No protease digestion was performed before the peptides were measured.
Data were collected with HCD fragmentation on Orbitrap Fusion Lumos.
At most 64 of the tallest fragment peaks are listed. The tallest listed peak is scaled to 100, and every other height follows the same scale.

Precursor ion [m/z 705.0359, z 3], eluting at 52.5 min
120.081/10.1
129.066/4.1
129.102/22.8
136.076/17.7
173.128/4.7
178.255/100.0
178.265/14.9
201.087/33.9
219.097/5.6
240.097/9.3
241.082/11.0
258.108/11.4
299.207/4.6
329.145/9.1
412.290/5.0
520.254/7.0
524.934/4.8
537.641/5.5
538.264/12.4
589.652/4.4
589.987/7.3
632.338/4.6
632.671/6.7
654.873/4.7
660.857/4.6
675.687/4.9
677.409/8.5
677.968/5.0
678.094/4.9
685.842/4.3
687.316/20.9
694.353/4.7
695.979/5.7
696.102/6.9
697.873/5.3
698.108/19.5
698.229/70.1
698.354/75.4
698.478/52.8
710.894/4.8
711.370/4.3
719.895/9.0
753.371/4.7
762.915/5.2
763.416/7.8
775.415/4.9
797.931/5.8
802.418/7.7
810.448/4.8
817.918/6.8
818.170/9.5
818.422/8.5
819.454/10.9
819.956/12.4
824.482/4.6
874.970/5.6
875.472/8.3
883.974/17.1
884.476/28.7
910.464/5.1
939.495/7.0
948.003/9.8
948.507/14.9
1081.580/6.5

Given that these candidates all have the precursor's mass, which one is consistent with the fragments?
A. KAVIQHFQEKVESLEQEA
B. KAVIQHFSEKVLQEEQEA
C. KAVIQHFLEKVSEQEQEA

A, peptide KAVIQHFQEKVESLEQEA.

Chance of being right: 99%
Peaks accounted for:
120.081 → imm(F)
201.087 → y2-H2O
219.097 → y2
299.207 → b3
329.145 → y3-H2O
412.290 → b4
654.873 → b11++
677.409 → b6
762.915 → b13++
763.416 → b13++ 13C
810.448 → b14-H2O++
819.454 → b14++
819.956 → b14++ 13C
824.482 → b7
874.970 → b15-H2O++
875.472 → b15-H2O++ 13C
883.974 → b15++
884.476 → b15++ 13C
939.495 → b16-NH3++
948.003 → b16++
948.507 → b16++ 13C
1081.580 → b9